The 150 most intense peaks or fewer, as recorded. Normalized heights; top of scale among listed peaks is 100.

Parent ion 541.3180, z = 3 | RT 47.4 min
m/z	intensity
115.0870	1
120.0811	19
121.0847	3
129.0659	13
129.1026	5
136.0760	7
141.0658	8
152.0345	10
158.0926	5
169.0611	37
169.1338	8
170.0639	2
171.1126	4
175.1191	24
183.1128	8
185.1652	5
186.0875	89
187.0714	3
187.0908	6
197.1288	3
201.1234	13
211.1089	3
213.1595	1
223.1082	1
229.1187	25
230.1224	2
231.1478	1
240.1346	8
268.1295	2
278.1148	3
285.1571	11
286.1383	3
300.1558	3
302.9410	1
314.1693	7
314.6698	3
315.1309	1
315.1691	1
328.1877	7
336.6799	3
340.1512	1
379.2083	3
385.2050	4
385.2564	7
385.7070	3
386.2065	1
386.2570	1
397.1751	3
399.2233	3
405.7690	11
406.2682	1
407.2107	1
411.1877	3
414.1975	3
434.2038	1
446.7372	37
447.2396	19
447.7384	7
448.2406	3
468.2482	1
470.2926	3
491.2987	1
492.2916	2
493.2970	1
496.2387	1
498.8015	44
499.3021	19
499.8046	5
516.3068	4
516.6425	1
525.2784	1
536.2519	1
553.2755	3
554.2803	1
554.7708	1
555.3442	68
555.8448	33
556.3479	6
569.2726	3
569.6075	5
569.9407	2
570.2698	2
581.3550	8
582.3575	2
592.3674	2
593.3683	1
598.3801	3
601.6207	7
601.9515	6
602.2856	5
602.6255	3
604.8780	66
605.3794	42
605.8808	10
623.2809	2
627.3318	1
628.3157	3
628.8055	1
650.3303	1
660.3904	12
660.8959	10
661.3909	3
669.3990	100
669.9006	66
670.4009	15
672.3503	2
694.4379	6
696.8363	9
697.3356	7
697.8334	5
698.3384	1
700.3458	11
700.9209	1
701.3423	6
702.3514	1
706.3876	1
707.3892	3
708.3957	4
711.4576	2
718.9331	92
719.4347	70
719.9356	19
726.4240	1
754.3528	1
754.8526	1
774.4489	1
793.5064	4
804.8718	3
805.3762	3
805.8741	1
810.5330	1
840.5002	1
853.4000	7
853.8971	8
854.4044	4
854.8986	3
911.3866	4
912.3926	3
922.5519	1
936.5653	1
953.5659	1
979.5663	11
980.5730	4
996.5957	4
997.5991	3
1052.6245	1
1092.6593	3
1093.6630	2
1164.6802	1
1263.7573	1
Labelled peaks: 669.3990 = y12 2+, 718.9331 = y13 2+, 186.0875 = b2, 719.4347 = y13 2+ M+1, 555.3442 = y10 2+, 604.8780 = y11 2+, 669.9006 = y12 2+ M+1, 498.8015 = y9 2+, 605.3794 = y11 2+ M+1, 169.0611 = b2-NH3, 555.8448 = y10 2+ M+1, 229.1187 = internal VE, 175.1191 = y1, 499.3021 = y9 2+ M+1, 719.9356 = y13 2+ M+2, 670.4009 = y12 2+ M+2, 201.1234 = internal VE-CO, 660.3904 = y12-H2O 2+, 405.7690 = y7 2+, 979.5663 = y9-NH3, 285.1571 = b3, 660.8959 = y12-H2O 2+ M+1, 605.8808 = y11 2+ M+2, 581.3550 = y5-NH3, 328.1877 = internal VEV, 385.2564 = y3, 556.3479 = y10 2+ M+2, 694.4379 = y6-NH3, 187.0908 = b2 M+1, 158.0926 = a2, 185.1652 = internal VI-CO, 499.8046 = y9 2+ M+2, 793.5064 = y7-NH3, 171.1126 = internal IG, 996.5957 = y9, 980.5730 = y9-NH3 M+1, 997.5991 = y9 M+1, 414.1975 = b4, 399.2233 = internal EVIG, 397.1751 = b4-NH3, 187.0714 = internal GE, 211.1089 = internal VE-H2O, 598.3801 = y5, 300.1558 = internal IGE, 470.2926 = y8 2+, 1092.6593 = y10-NH3, 286.1383 = internal GEV, 230.1224 = internal VE M+1, 582.3575 = y5-NH3 M+1, 1093.6630 = y10-NH3 M+1, 711.4576 = y6, 268.1295 = b3-NH3, 170.0639 = b2-NH3 M+1, 406.2682 = y7 2+ M+1, 922.5519 = y8-NH3, 213.1595 = internal VI, 386.2570 = y3 M+1, 774.4489 = y14-NH3 2+, 810.5330 = y7, 496.2387 = b5-NH3, 386.2065 = a4
Candidates, best first: {"GQVEVIGEVIGRPLR": "very strong"}
Theoretical neutral mass: 1620.9311 Da
Precursor error: +0.6 ppm
Share of listed intensity explained: 74%
Bond coverage: 11 of 14
Species: Frankia alni
Measured neutral mass: 1620.932 Da
Order taken from the database: G1-Q2, G11-R12, P13-L14

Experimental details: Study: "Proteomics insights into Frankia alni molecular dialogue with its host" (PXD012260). Species: Frankia alni ACN14a. Enzyme: trypsin. Spectrometer: Q Exactive.